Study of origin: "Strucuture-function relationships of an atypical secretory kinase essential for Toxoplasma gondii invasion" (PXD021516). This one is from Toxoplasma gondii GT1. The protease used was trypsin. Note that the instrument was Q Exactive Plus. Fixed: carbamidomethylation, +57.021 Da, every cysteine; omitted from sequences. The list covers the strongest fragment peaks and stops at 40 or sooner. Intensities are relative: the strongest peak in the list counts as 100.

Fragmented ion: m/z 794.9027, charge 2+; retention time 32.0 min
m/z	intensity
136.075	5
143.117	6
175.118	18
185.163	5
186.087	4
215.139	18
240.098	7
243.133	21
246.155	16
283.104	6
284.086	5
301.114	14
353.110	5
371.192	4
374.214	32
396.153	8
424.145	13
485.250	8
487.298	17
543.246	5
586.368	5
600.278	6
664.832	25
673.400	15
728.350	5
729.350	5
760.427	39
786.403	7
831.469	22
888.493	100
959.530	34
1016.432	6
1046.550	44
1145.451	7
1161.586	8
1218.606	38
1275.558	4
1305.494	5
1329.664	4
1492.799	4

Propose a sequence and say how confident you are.
LEQGDSAGASSVLGAAR (confidence 99%)

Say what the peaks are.
175.118 y1; 246.155 y2; 374.214 y4; 487.298 y5; 586.368 y6; 673.400 y7; 760.427 y8; 831.469 y9; 888.493 y10; 959.530 y11; 1046.550 y12; 1161.586 y13; 1218.606 y14; 243.133 b2; 371.192 b3; 543.246 b5; 664.832 y15-H2O^2; 729.350 y16-H2O^2; 215.139 a2; 186.087 int(QG); 301.114 int(QGD)